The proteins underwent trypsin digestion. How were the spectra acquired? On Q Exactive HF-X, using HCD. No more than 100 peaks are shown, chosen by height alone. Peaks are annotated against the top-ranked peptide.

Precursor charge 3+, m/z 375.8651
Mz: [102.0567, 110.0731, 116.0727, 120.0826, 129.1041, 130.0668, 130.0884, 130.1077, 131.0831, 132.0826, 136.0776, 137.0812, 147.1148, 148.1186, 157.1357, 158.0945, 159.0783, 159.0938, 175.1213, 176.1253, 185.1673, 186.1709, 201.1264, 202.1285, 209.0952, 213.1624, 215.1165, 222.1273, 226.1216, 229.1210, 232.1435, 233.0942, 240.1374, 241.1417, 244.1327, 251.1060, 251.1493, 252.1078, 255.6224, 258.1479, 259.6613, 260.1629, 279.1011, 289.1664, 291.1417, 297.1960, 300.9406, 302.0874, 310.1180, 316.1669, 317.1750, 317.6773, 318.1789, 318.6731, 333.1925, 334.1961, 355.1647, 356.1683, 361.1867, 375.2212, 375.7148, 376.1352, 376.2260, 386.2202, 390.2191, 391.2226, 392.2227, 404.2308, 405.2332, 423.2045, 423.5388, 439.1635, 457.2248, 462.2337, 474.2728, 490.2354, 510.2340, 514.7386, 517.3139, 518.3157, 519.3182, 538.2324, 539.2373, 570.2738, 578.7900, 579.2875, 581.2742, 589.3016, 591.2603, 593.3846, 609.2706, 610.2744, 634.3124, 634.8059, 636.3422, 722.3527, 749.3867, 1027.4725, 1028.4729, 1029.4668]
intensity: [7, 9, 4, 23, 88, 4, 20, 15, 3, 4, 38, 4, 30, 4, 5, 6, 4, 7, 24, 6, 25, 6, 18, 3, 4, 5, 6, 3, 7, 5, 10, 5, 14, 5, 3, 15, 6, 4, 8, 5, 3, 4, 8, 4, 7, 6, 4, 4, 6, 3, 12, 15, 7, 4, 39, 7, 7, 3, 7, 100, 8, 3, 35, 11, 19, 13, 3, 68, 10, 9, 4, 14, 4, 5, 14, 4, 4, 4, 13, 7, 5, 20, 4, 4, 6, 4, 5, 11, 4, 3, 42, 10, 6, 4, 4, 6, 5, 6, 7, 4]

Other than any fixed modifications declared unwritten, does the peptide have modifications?
Yes. To be listed: deamidation on N1.

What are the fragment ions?
175.1213 y1 +R, 232.1435 y2 +G, 333.1925 y3 +T, 404.2308 y4 +A, 517.3139 y5 +I, 310.1180 b3 +N(deam)GH, 439.1635 b4 +E, 538.2324 b5 +V, 609.2706 b6 +A, 722.3527 b7 +I, 158.0945 y1-NH3, 215.1165 y2-NH3, 316.1669 y3-NH3, 386.2202 y4-H2O, 591.2603 b6-H2O, 510.2340 a5, 581.2742 a6, 423.2045 internal GHEV, 102.0567 E immonium, 110.0731 H immonium, 176.1253 y1 iso1, 334.1961 y3 iso1, 405.2332 y4 iso1, 518.3157 y5 iso1, 539.2373 b5 iso1, 610.2744 b6 iso1

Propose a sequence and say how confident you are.
1) N(deam)GHEVAIATGR, 0.98

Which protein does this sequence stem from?
Cof-type HAD-IIB family hydrolase (RAK27_16610, A0AAW9K9L6, Carnobacterium maltaromaticum), residues 35 to 45.

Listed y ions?
y1, y2, y3, y4 and y5.

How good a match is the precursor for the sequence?
Theoretical m/z = 375.8598, thus error = +14.2 ppm.

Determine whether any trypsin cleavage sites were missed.
No site was missed.